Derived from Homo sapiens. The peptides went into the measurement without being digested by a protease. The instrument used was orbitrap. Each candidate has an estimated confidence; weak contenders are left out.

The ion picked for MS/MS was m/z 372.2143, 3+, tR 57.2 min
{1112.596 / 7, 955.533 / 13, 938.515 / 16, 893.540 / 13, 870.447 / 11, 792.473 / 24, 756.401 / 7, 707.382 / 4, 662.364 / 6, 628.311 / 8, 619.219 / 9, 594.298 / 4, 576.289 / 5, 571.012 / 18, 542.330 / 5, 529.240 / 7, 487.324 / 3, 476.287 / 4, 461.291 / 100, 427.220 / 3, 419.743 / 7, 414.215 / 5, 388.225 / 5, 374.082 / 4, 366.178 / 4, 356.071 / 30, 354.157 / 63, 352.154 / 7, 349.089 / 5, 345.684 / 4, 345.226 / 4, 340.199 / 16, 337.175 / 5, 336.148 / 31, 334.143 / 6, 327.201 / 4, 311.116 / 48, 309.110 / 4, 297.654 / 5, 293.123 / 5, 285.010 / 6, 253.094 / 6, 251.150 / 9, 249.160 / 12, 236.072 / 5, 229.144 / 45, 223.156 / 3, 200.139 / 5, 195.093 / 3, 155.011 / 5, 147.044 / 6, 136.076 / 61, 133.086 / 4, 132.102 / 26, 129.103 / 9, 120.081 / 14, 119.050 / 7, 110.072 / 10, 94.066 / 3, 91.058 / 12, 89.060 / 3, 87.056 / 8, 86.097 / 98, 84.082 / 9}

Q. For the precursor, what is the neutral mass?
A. 1113.621 Da, i.e. (m/z − 1.00728) × 3.

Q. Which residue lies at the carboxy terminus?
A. L/I, that is, leucine or isoleucine.

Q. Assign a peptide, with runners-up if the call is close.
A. YLHDVKNIL (confidence 0.99)

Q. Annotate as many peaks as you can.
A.
- 86.097: immonium L/I
- 136.076: immonium Y
- 132.102: y1
- 249.160: a2
- 870.447: b7
- 110.072: immonium H
- 84.082: immonium K-NH3
- 628.311: b5
- 87.056: immonium N
- 419.743: y7++
- 756.401: b6
- 529.240: b4
- 414.215: b3
- 366.178: int(LHD)
- 476.287: y8++
- 487.324: y4